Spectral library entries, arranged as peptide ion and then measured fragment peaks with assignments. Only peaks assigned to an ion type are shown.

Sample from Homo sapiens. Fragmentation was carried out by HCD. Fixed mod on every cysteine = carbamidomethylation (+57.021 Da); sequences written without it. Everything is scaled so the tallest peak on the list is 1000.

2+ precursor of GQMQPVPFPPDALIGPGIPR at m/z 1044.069
m=1446.822 i=1000 (y_14)
m=601.853 i=559 (y_12^2)
m=1202.699 i=538 (y_12)
m=186.089 i=423 (b_2)
m=1642.949 i=319 (y_16)
m=260.108 i=239 (internal-QM)
m=641.312 i=235 (b_6)
m=317.130 i=186 (b_3)
m=893.563 i=180 (y_9)
m=596.360 i=157 (y_6)
m=272.174 i=137 (y_2)
m=445.189 i=112 (b_4)
m=723.915 i=112 (y_14^2)
m=428.163 i=93 (b_4-NH3)
m=1105.647 i=76 (y_11)
m=169.062 i=74 (b_2-NH3)
m=624.288 i=74 (b_6-NH3)
m=169.135 i=69 (internal-PV-CO)
m=325.190 i=67 (internal-QPV)
m=876.996 i=67 (y_17-H2O^2)
m=885.438 i=65 (b_8)
m=197.130 i=63 (internal-PV)
m=217.135 i=59 (internal-PF-CO)
m=245.130 i=59 (internal-PF)
m=539.335 i=56 (y_5)
m=709.442 i=55 (y_7)
m=542.243 i=53 (b_5)
m=1349.762 i=46 (y_13)
m=456.231 i=43 (internal-MQPV)
m=822.483 i=42 (y_16^2 M+1)
m=441.253 i=38 (internal-PVPF)
m=821.975 i=32 (y_16^2)
m=623.302 i=31 (b_6-H2O)
m=1546.913 i=30 (y_15 M+1)
m=1545.897 i=29 (y_15)
m=175.120 i=28 (y_1)
m=525.217 i=27 (b_5-NH3)
m=1008.597 i=26 (y_10)
m=613.317 i=26 (a_6)
m=357.161 i=24 (internal-MQP)
m=294.184 i=23 (internal-PVP)
Estimated confidence: 0.99

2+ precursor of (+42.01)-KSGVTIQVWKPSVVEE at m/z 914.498
m=659.321 i=1000 (y_6)
m=855.489 i=672 (b_8)
m=905.985 i=635 (parent-NH3^2)
m=1169.663 i=504 (b_10)
m=1041.565 i=474 (b_9)
m=1200.623 i=447 (y_10)
m=1414.756 i=432 (y_12)
m=973.499 i=414 (y_8)
m=628.363 i=404 (b_6)
m=756.421 i=388 (b_7)
m=787.414 i=381 (y_7)
m=905.491 i=372 (parent-H2O^2)
m=414.234 i=343 (b_4)
m=383.228 i=324 (internal-PSVV)
m=284.160 i=321 (internal-PSV)
m=776.446 i=315 (b_14^2)
m=1072.564 i=279 (y_9)
m=841.467 i=270 (b_15^2 M+1)
m=840.964 i=238 (b_15^2)
m=386.237 i=231 (a_4)
m=515.279 i=219 (b_5)
m=512.270 i=196 (internal-PSVVE)
m=259.092 i=185 (y_2-H2O)
m=171.112 i=169 (b_1)
m=726.913 i=160 (b_13^2)
m=1313.712 i=156 (y_11)
m=229.117 i=153 (internal-VE)
m=610.354 i=149 (b_6-H2O)
m=497.268 i=141 (b_5-H2O)
m=1658.873 i=138 (y_15 M+1)
m=767.437 i=117 (b_14-H2O^2)
m=837.469 i=116 (b_8-H2O)
m=1570.826 i=115 (y_14)
m=600.367 i=110 (a_6)
m=277.102 i=104 (y_2)
m=266.148 i=102 (internal-PSV-H2O)
m=717.899 i=99 (b_13-H2O^2)
m=738.409 i=96 (b_7-H2O)
m=739.395 i=96 (b_7-NH3)
m=1183.587 i=94 (y_10-NH3)
m=1657.860 i=84 (y_15)
m=376.171 i=84 (y_3)
m=1452.809 i=80 (b_13)
m=185.091 i=78 (internal-PS)
Estimated confidence: 0.99

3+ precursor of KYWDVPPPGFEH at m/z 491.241
m=692.343 i=1000 (b_5)
m=586.265 i=745 (y_5)
m=683.316 i=621 (y_6)
m=593.274 i=421 (b_4)
m=342.162 i=369 (y_6^2)
m=120.082 i=307 (imm(F))
m=136.076 i=297 (imm(Y))
m=156.077 i=255 (y_1)
m=390.688 i=254 (y_7^2)
m=431.194 i=188 (internal-PGFE)
m=110.072 i=176 (imm(H))
m=664.346 i=144 (a_5)
m=674.331 i=131 (b_5-H2O)
m=285.121 i=120 (y_2)
m=489.211 i=120 (y_4)
m=302.151 i=118 (internal-PGF)
m=465.179 i=113 (internal-YWD)
m=528.250 i=111 (internal-PPGFE)
m=575.262 i=109 (b_4-H2O)
m=401.182 i=100 (internal-WDV)
m=478.250 i=95 (b_3)
m=267.110 i=85 (y_2-H2O)
m=302.116 i=51 (internal-WD)
m=155.082 i=46 (internal-PG)
m=293.635 i=45 (y_5^2)
m=789.397 i=41 (b_6)
m=568.255 i=41 (y_5-H2O)
m=159.092 i=37 (imm(W))
m=395.203 i=35 (b_6^2)
m=665.308 i=34 (y_6-H2O)
m=350.152 i=33 (internal-YW)
Estimated confidence: 0.99

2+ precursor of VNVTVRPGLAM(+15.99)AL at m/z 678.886
m=214.118 i=1000 (b_2)
m=1044.584 i=648 (y_10)
m=1143.652 i=382 (y_11)
m=669.403 i=330 (b_6)
m=1007.596 i=260 (b_10)
m=980.586 i=239 (y_10-CH4SO)
m=844.469 i=213 (y_8)
m=943.538 i=211 (y_9)
m=646.886 i=188 (parent-CH4SO^2)
m=186.123 i=181 (a_2)
m=688.366 i=173 (y_7)
m=313.186 i=170 (b_3)
m=1079.654 i=164 (y_11-CH4SO)
m=1154.629 i=162 (b_11)
m=203.139 i=158 (y_2)
m=936.561 i=141 (b_9)
m=504.303 i=123 (b_10^2)
m=219.079 i=114 (internal-AM(+15.99))
m=197.092 i=112 (b_2-NH3)
m=577.819 i=94 (b_11^2)
m=1257.696 i=89 (y_12)
m=350.173 i=85 (y_3)
m=396.222 i=80 (b_4-H2O)
m=414.235 i=74 (b_4)
m=879.542 i=73 (y_9-CH4SO)
m=132.102 i=73 (y_1)
m=979.598 i=71 (a_10)
m=990.573 i=70 (b_10-NH3)
m=1090.630 i=60 (b_11-CH4SO)
m=569.306 i=60 (b_11-NH3^2)
m=1225.665 i=53 (b_12)
m=624.371 i=47 (y_7-CH4SO)
m=780.472 i=44 (y_8-CH4SO)
m=486.237 i=43 (internal-PGLAM(+15.99))
m=495.789 i=42 (b_10-NH3^2)
m=191.084 i=41 (internal-AM(+15.99)-CO)
m=290.116 i=36 (internal-AM(+15.99)A)
m=315.165 i=36 (internal-NVT)
m=1193.695 i=35 (y_12-CH4SO)
m=641.405 i=34 (a_6)
m=397.207 i=33 (b_4-NH3)
m=919.534 i=33 (b_9-NH3)
m=268.166 i=33 (internal-PGL)
m=613.338 i=33 (b_12^2)
m=557.272 i=33 (internal-PGLAM(+15.99)A)
m=495.291 i=30 (b_5-H2O)
Estimated confidence: 0.99